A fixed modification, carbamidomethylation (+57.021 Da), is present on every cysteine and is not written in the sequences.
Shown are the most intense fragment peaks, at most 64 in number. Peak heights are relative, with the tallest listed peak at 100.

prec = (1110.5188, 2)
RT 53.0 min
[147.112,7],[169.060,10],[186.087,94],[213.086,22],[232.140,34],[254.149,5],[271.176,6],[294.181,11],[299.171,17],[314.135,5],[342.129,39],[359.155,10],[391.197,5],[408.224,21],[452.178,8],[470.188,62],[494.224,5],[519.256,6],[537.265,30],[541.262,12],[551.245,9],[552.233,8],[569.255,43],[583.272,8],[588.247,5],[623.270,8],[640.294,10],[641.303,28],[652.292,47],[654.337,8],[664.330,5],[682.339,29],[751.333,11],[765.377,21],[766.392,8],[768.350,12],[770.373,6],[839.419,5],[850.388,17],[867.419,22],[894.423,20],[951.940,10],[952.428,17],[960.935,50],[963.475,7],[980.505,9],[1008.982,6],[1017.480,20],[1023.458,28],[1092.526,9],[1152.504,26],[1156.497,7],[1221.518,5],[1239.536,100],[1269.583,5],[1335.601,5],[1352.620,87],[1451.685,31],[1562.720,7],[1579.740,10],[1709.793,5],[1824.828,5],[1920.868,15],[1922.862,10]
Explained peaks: y1 +K at 147.112, y2 +F at 294.181, y3 +N at 408.224, y4 +E at 537.265, y5 +D at 652.292, y6 +I at 765.377, y7 +E at 894.423, y8 +E at 1023.458, y9 +E at 1152.504, y10 +S at 1239.536, y11 +L at 1352.620, y12 +V at 1451.685, y13 +Q at 1579.740, y16 +PDE at 1920.868, y16++ at 960.935, y17++ +L at 1017.480, b2 +AN at 186.087, b3 +L at 299.171, b6 +PDE at 640.294, b7 +Q at 768.350, b8 +V at 867.419, b9 +L at 980.505, y3-NH3 at 391.197, y4-H2O at 519.256, y10-H2O at 1221.518, y11-NH3 at 1335.601, y13-NH3 at 1562.720, y16-H2O++ at 951.940, y16-NH3++ at 952.428, b2-NH3 at 169.060, b5-NH3 at 494.224, b6-NH3 at 623.270, b8-NH3 at 850.388, b9-NH3 at 963.475, a3 at 271.176, a8 at 839.419, internal PD at 213.086, internal PDE at 342.129, internal PDEQ at 470.188, internal PDEQV at 569.255, internal PDEQVL at 682.339, b6 13C at 641.303
Suggested sequence: ANLPDEQVLSEEEIDENFK picked at isotope +1
Chance of being right: 90%
Calculated monoisotopic mass: 2218.0277 Da; Bond coverage: 15 of 18; From protein: Calpain-1 catalytic subunit (CAPN1, P07384); Position in protein: 530-548; Observed mass: 2219.023 Da (M+1 peak); Order not fixed by the main ion series: A1-N2, P4-E6

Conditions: Organism: Homo sapiens. The peptide ions were fragmented by HCD.